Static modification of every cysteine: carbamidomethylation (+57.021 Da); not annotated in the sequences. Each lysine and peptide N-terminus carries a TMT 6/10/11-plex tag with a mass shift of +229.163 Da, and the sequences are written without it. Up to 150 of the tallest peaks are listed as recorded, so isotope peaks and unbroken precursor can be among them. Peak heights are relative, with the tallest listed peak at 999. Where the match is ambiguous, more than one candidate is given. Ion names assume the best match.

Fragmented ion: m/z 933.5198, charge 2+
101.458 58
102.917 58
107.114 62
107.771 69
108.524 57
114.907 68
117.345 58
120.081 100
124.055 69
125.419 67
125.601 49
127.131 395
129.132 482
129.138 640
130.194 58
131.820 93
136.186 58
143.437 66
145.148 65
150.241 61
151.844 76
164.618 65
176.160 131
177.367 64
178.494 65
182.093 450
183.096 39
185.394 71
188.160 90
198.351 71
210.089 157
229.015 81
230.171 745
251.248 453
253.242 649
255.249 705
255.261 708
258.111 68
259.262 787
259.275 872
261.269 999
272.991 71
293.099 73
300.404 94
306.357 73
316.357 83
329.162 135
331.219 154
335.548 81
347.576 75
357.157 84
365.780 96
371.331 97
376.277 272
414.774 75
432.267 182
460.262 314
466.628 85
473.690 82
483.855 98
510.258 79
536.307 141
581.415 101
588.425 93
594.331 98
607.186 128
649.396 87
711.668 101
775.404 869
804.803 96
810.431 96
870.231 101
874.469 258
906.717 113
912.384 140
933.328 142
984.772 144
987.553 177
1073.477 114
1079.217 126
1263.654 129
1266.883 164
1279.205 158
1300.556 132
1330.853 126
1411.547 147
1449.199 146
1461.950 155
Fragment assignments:
mz,ion
127.13,reporter ion
129.13,reporter ion
129.14,reporter ion
230.17,cleaved tag
331.22,b1
376.28,y1
432.27,a2
460.26,b2
536.31,y2
649.40,y3
775.40,b5
874.47,b6
987.55,b7
Candidate: TELSDVLTEICK
Confidence: 99%
Modified residues: only the fixed ones
Elemental formula: C75[13C]8H142N16[15N]2O27S
Calculated mass: 1865.0222 Da
Matched intensity: 28%
Taxon: Mytilus galloprovincialis
Order not fixed by the main ion series: L3-D5, T8-E9

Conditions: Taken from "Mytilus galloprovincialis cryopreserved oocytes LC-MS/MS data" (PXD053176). Sample source (organism): Mytilus galloprovincialis. The sample: material: oocytes; multiplexed conditions: seawater control, DMSO 1.5 M, ethylene glycol 1.5 M, each cryoprotectant with flash freezing or monitored slow freezing; fraction: 4. The protease here was trypsin. Mass spectrometer used: LTQ Orbitrap Elite.